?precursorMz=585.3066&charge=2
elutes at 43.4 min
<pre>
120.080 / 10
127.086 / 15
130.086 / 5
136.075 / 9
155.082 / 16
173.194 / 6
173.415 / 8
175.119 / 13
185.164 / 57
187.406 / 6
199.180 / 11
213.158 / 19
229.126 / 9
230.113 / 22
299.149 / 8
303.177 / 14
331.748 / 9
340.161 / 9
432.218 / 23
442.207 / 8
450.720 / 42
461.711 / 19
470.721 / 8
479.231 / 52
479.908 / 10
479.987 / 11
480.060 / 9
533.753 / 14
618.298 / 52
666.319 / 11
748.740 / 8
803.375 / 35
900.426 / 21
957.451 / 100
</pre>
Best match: LVGPGQWEGAR (very high, 99%)
Modifications: none | Mass error: -0.2 ppm | Explained intensity: 74% | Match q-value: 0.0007 | Protein: Dimethylaniline monooxygenase [N-oxide-forming] 2 (Fmo2, Q8K2I3) | Species: Mus musculus | Observed mass: 1168.599 Da
Ions assigned:
  175.119 y_1
  303.177 y_3
  432.218 y_4
  618.298 y_5
  803.375 y_7
  900.426 y_8
  450.720 y_8^2
  957.451 y_9
  479.231 y_9^2
  213.158 b_2
  229.126 y_2-17
  442.207 y_8-17^2
  470.721 y_9-17^2
  185.164 a_2
  127.086 internal GP-28
  155.082 internal GP
  340.161 internal GPGQ

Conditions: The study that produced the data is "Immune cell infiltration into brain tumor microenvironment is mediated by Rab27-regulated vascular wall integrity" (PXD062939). The specimen is from Mus musculus. The sample: genotype: Rab27a/b double heterozygous; time: 3 months of age. Proteolysis: trypsin. Analysis was carried out on Orbitrap Fusion.